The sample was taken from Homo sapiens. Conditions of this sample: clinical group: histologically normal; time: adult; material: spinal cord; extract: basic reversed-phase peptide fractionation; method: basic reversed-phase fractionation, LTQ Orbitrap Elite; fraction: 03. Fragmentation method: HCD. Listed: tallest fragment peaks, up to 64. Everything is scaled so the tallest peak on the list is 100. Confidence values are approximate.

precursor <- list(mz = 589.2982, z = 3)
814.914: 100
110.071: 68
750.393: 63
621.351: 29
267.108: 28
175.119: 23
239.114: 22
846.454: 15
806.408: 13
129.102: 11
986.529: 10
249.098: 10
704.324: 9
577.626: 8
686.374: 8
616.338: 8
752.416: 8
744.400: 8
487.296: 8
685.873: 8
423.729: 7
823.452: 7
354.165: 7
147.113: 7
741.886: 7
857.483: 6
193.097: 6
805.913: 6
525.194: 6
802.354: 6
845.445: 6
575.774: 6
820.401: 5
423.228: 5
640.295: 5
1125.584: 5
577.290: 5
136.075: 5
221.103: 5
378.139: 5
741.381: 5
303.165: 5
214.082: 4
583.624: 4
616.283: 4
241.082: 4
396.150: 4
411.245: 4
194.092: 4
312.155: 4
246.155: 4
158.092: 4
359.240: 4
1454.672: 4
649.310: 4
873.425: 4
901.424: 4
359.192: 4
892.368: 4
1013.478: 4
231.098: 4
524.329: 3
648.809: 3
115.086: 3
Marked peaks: immonium H at 110.071, y1-NH3 at 158.092, y1 at 175.119, a2 at 239.114, y2 at 246.155, b2-H2O at 249.098, b2 at 267.108, y3 at 359.240, b3-H2O at 378.139, b3 at 396.150, y4 at 487.296, b4 at 525.194, b9^2+ at 575.774, parent-NH3^3+ at 583.624, y5 at 616.338, y10^2+ at 621.351, b10^2+ at 640.295, y11^2+ at 685.873, y11^2+ isotope at 686.374, b11^2+ at 704.324, y12-H2O^2+ at 741.381, y12-NH3^2+ at 741.886, y6 at 744.400, y12^2+ at 750.393, y13-H2O^2+ at 805.913, y13-NH3^2+ at 806.408, y13^2+ at 814.914, y7 at 857.483, y8 at 986.529
Candidate sequences:
1) HEEEVRELQEQLAR: 99%
Chemical formula: C73H120N24O27
Precursor mass error: -1.5 ppm
Backbone bonds with an ion: 12 of 13
From protein: Glial fibrillary acidic protein (GFAP, P14136)
Position in protein: 204-217
Precursor neutral mass: 1764.873 Da
Order taken from the database: V5-R6